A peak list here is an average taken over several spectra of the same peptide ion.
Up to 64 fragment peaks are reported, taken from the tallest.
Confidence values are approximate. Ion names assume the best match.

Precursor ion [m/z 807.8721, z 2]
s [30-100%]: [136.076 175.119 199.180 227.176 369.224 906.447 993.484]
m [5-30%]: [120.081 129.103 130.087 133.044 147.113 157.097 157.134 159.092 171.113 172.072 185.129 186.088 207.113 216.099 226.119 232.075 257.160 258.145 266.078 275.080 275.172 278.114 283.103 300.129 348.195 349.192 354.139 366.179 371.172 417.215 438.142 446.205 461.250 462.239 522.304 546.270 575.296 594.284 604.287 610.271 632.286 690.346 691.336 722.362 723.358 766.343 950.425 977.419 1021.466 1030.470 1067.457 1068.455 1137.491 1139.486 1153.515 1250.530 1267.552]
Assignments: y1 (147.11), y2 (275.17), y3 (461.25), y4 (575.30), y5 (722.36), y7 (906.45), y8 (993.48), y9 (1153.52), y10 (1267.55), b2 (185.13), b3 (348.20), b4 (462.24), y1-H2O (129.10), y1-NH3 (130.09), y2-H2O (257.16), y2-NH3 (258.15), y10-NH3 (1250.53), a2 (157.13), internal-NC[+57.0215] (275.08), internal-YN (278.11), internal-YNC[+57.0215] (438.14), internal-PSFN (446.21), internal-PSFNW (632.29), imm F (120.08), imm C(cam) (133.04), imm Y (136.08), imm W (159.09)
Match: LAYNC[+57.0215]SPSFNWQK
Confidence: 99%
Calculated mass: 1613.7297 Da
Intensity explained: 51%

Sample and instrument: Source species: Escherichia coli. Fragment ions were generated by HCD.